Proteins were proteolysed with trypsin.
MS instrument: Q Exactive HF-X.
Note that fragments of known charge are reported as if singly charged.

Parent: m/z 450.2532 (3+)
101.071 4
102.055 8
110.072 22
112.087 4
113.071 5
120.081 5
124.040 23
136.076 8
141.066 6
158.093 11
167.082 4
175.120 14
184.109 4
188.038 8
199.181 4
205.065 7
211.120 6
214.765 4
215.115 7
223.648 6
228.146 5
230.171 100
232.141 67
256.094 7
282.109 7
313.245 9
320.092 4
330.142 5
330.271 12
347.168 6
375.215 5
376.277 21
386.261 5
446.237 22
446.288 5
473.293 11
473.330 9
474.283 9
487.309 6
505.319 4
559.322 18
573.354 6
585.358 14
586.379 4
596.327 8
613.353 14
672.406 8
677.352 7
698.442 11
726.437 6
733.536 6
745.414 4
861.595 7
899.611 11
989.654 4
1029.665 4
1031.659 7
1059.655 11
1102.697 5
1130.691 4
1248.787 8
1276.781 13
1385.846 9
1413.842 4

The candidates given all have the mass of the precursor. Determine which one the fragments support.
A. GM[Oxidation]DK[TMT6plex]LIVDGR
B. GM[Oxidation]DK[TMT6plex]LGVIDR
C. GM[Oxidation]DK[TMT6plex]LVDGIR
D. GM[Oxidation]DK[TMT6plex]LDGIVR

Choose A, GM[Oxidation]DK[TMT6plex]LIVDGR.

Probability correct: 0.99
Peak identities: {"112.087": "imm(R-NH3)", "141.066": "b2-CH4SO", "158.093": "y1-NH3", "175.120": "y1", "205.065": "b2", "215.115": "y2-NH3", "230.171": "tag ion", "232.141": "y2", "256.094": "b3-CH4SO", "320.092": "b3", "330.142": "y3-NH3", "347.168": "y3", "446.237": "y4", "559.322": "y5", "586.379": "int(DK[TMT6plex]L)", "613.353": "b4-CH4SO", "672.406": "y6", "677.352": "b4", "726.437": "b5-CH4SO", "1029.665": "y7"}